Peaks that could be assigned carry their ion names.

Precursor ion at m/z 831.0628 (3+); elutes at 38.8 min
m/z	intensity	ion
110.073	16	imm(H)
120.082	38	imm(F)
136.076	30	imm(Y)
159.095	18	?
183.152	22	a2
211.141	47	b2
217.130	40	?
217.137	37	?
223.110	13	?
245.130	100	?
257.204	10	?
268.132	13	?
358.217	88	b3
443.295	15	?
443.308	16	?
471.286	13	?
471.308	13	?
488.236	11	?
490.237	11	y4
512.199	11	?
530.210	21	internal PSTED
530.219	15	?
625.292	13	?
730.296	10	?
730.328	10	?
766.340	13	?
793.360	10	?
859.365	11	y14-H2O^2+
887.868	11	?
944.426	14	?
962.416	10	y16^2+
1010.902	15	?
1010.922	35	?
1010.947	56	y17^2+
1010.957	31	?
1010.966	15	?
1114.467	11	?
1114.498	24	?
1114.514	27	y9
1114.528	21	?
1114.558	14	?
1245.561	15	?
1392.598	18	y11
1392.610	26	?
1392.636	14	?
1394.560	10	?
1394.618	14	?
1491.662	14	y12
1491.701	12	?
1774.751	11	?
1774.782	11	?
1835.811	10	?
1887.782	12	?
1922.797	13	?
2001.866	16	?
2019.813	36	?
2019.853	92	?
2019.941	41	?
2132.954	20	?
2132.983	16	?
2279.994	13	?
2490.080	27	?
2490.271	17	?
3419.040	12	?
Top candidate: LPFLPSTEDVYDCRVEHWGLD
Confidence in the match: 0.90
Modified residues: none; Molecular formula: C113H163N27O35S; Calculated mass: 2490.1526 Da; Precursor mass error: +5.6 ppm; Cleavages seen: 8 of 20; Measured neutral mass: 2490.167 Da; Stretches of unproven order: L1-P2, S6-D9, Y11-D12, C13-H17, W18-D21

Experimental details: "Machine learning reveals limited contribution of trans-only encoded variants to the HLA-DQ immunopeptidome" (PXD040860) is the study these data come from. Sample from Homo sapiens. Sample conditions: run type: fraction series; strain: IHW09093; material: HLA-homozygous B lymphoblastoid cells; medium: RPMI with 15% fetal bovine serum and sodium pyruvate; extract: HLA-DQ-bound peptides (SPVL3 antibody affinity eluate); fraction: RP-HPLC fraction 26. Prep note: protease digestion skipped. Measured on TripleTOF 5600.